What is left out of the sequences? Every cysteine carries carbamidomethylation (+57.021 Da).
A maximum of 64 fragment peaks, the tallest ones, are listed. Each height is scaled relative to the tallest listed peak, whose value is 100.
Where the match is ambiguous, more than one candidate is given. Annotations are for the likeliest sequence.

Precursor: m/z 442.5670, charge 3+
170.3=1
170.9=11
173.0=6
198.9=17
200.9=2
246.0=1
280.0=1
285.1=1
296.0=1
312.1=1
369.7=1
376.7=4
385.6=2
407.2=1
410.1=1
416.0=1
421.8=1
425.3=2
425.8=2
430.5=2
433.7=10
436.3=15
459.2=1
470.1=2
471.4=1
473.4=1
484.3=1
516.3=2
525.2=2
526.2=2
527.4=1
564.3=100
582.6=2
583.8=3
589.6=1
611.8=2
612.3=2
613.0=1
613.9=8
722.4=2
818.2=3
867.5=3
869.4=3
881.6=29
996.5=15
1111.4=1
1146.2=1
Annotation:
170.9 → a2
198.9 → b2
376.7 → y10^3+
436.3 → prec-H2O^3+
564.3 → y10^2+
613.9 → y11^2+
996.5 → y9
Best hit: VVMGCVGPTHLR
Estimated confidence: 0.99
Next best: none
PTMs: only the fixed ones
Chemical formula: C56H96N18O15S2
Theoretical neutral mass: 1324.6744 Da
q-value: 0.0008
Source protein: 4-hydroxybenzoyl-CoA reductase, beta subunit (hcrB, A0A975BX01)
Protein positions: 217-228
Observed mass: 1324.679 Da

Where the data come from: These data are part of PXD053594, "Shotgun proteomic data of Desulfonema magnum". The sample derives from Desulfonema magnum str. Montpellier. Conditions of this sample: material: cells; medium: benzoate; extract: whole-cell lysate, in-solution tryptic digest (shotgun). The protease used was trypsin. Mass spectrometer: Bruker Daltonics amaZon series. The fragment scans are low resolution (about ±0.5 m/z).